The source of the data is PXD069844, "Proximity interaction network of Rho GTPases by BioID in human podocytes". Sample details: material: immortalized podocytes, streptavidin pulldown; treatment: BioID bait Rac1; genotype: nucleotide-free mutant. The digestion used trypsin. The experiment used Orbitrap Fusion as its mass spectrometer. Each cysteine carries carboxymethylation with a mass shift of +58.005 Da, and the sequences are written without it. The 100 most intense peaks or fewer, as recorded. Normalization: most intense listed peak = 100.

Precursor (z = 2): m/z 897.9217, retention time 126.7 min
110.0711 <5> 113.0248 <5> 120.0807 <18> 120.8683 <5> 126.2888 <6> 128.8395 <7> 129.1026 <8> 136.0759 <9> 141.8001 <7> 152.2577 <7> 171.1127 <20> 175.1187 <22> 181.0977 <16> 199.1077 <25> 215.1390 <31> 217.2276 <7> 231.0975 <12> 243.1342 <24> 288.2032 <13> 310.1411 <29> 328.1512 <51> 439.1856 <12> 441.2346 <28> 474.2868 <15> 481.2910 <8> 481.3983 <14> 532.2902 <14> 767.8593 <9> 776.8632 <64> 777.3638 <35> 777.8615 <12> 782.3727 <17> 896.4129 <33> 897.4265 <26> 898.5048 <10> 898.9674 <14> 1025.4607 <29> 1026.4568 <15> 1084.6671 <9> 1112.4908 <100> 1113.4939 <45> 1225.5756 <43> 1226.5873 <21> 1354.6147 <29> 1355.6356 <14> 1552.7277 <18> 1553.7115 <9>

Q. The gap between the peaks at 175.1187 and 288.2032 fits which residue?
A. They sit 113.0845 apart, and that matches leucine or isoleucine (L/I) (residue mass 113.0841).

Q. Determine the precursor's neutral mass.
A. From (m/z − 1.00728) × 2 we get 1793.829 Da.

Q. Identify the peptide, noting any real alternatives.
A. IEPTELSENCFWLR
Estimated probability: 99%

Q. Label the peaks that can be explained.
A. 120.0807 is imm. F, 171.1127 is int. PT-CO, 175.1187 is y1+, 181.0977 is int. PT-H2O, 199.1077 is int. PT, 215.1390 is a2+, 231.0975 is int. TE, 243.1342 is b2+, 288.2032 is y2+, 310.1411 is int. EPT-H2O, 328.1512 is int. EPT, 441.2346 is b4+, 474.2868 is y3+, 767.8593 is y12-H2O++, 776.8632 is y12++, 777.3638 is y12++ M+1, 777.8615 is y12++ M+2, 782.3727 is y5+, 1025.4607 is y7+, 1026.4568 is y7+ M+1, 1112.4908 is y8+, 1113.4939 is y8+ M+1, 1225.5756 is y9+, 1226.5873 is y9+ M+1, 1354.6147 is y10+, 1552.7277 is y12+

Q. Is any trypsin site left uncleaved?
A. Missed sites: 0.